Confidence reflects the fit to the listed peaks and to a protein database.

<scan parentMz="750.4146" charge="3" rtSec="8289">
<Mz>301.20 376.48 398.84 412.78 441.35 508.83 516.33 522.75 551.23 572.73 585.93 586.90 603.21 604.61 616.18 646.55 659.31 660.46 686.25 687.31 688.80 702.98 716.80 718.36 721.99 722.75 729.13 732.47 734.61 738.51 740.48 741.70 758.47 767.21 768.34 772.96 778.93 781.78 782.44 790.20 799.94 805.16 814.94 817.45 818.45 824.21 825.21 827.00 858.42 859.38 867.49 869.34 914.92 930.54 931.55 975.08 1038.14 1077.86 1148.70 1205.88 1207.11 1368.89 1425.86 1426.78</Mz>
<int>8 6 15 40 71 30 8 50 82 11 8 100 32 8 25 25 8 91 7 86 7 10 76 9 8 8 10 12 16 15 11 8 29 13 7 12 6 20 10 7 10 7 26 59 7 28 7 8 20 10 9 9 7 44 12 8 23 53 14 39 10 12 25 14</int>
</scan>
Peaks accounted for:
- b10^2, 586.90
- b11^2, 660.46
- b5, 687.31
- b9^2, 551.23
- b12^2, 716.80
- b7^2, 441.35
- y7, 817.45
- y9, 1077.86
- b8^2, 522.75
- y8, 930.54
- b6^2, 412.78
- y11, 1205.88
- y5 or y11^2, 603.21
- b13-18^2, 758.47
- b14^2 or b6, 824.21
- b14-18^2, 814.94
- b4, 616.18
- y13, 1425.86
- b18^2, 1038.14
- y14^2, 781.78
- b15-18^2, 858.42
- y13+i, 1426.78
- y10, 1148.70
- b13^2, 767.21
- y8+i, 931.55
- y12, 1368.89
- y14-18^2, 772.96
- b15^2, 867.49
- y4, 516.33
- b1, 301.20
- y18^2, 975.08
- a5, 659.31
- b16-18^2, 914.92
- y7+i, 818.45
Hits:
* [TMT6plex]-APFAAHGYGAFLTLSILDR [0.99]
Molecular formula: C103[13C]4H162N25[15N]O27
Calculated monoisotopic mass: 2248.2207 Da
Share of listed intensity explained: 79%
Backbone bonds with an ion: 13 of 18
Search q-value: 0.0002
Measured neutral mass: 2248.222 Da
Order taken from the database: P2-A4, L14-S15, I16-D18

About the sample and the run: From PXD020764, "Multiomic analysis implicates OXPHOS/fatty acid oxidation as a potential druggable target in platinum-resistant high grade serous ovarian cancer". The sample analysed here came from Homo sapiens. Sample details: material: cells; health: high grade serous ovarian cancer; extract: acetyl-lysine peptide enrichment (acetylome); multiplexed conditions: cell line pairs (platinum-sensitive and resistant), carboplatin 8 h, 24 h or vehicle, plus bridge channel. Digestion: trypsin. The measurements used Orbitrap Fusion as the mass spectrometer and CID for fragmentation. Fragment m/z values are accurate only to about 0.5.